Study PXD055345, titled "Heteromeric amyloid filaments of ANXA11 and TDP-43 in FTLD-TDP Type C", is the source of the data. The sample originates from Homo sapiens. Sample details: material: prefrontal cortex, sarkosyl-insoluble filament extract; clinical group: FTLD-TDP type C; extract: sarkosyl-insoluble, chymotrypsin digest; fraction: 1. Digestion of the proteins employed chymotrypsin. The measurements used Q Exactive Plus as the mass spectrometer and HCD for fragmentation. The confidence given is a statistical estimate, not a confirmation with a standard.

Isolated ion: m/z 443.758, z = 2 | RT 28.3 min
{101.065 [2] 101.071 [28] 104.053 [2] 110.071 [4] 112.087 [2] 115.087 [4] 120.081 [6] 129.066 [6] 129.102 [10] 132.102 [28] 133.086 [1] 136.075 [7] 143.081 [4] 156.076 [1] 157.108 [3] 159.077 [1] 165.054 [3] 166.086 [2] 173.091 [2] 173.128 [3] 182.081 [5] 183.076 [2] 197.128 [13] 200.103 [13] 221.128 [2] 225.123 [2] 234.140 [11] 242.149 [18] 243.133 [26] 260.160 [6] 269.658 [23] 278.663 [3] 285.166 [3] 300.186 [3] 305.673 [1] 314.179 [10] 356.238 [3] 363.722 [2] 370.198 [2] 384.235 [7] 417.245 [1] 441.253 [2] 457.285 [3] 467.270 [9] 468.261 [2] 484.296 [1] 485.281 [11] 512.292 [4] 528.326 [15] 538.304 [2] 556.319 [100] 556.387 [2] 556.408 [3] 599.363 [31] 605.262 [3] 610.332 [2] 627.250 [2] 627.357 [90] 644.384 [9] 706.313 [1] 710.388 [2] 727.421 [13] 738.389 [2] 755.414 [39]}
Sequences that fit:
1. RQVTAAQL	99%
Modified residues: none; Formula: C37H67N13O12; Matched intensity: 82%; Cleavages seen: 6 of 7; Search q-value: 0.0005; Protein: Large ribosomal subunit protein uL13m (MRPL13, Q9BYD1); Protein positions: 88-95; Observed mass: 885.501 Da; Residues the ladder does not order: R1-Q2
Peaks accounted for:
  101.07 imm Q
  112.09 imm R-NH3
  115.09 internal AA-CO
  132.10 y1
  143.08 internal AA
  173.09 internal TA
  200.10 internal AQ
  234.14 b4-H2O++
  242.15 y2-H2O
  243.13 y2-NH3
  260.16 y2
  269.66 b5-H2O++
  278.66 b5++
  285.17 b2
  314.18 b6++
  356.24 a3
  384.24 b3
  457.29 a4
  467.27 b4-H2O
  468.26 b4-NH3
  485.28 b4
  528.33 a5
  538.30 b5-H2O
  556.32 b5
  599.36 a6
  610.33 b6-NH3
  627.36 b6
  727.42 a7
  738.39 b7-NH3
  755.41 b7